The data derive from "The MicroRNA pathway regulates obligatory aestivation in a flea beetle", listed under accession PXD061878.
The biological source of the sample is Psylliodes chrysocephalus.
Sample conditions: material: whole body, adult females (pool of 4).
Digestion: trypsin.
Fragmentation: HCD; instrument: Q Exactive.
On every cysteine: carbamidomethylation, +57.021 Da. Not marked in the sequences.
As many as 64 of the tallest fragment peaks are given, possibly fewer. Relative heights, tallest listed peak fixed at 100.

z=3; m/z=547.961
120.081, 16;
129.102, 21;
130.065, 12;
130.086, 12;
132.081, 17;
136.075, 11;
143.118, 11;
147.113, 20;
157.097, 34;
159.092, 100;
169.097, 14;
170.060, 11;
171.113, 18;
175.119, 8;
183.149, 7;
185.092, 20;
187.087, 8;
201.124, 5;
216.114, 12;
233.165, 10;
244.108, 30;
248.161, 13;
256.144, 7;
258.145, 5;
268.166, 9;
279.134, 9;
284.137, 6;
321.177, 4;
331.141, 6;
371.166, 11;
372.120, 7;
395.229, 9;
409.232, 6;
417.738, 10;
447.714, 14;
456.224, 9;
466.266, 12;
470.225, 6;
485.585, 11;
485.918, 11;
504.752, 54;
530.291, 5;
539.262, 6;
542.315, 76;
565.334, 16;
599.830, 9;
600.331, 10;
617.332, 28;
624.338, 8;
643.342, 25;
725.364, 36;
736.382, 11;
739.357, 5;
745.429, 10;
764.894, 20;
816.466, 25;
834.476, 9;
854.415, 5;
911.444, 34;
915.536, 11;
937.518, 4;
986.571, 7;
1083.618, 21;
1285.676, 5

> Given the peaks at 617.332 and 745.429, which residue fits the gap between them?
The peaks are 128.097 apart, matching lysine (K) with residue mass 128.095.

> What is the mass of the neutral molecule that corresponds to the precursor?
With 1.00728 as the proton mass, (m/z − 1.00728) × 3 = 1640.861 Da.

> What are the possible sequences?
LGWSDPAVAKPMLEK
Confidence in the match: confident, 99%
Other possibilities: n/a

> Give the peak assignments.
{"159.092": "Imm-W", "542.315": "y10++", "504.752": "b10-NH3++", "244.108": "internal GW", "617.332": "y5+", "816.466": "y7+", "643.342": "y12++", "1083.618": "y10+", "129.102": "y1-H2O+", "764.894": "y14++", "147.113": "y1+", "171.113": "b2+", "169.097": "internal PA", "216.114": "internal GW-CO", "130.086": "y1-NH3+", "915.536": "y8+", "736.382": "y13++", "143.118": "a2+", "600.331": "y11++ M+1", "745.429": "y6+", "599.830": "y11++", "268.166": "internal PAV", "986.571": "y9+", "331.141": "internal GWS", "258.145": "y2-H2O+", "1285.676": "y12+"}
Probable co-eluting peptide: SPWCVAFTK (2+, m/z 548.27): b2+ 185.092, y2+ 248.161, y3+ 395.229, y4+ 466.266, y5+ 565.334, y6+ 725.364, y7+ 911.444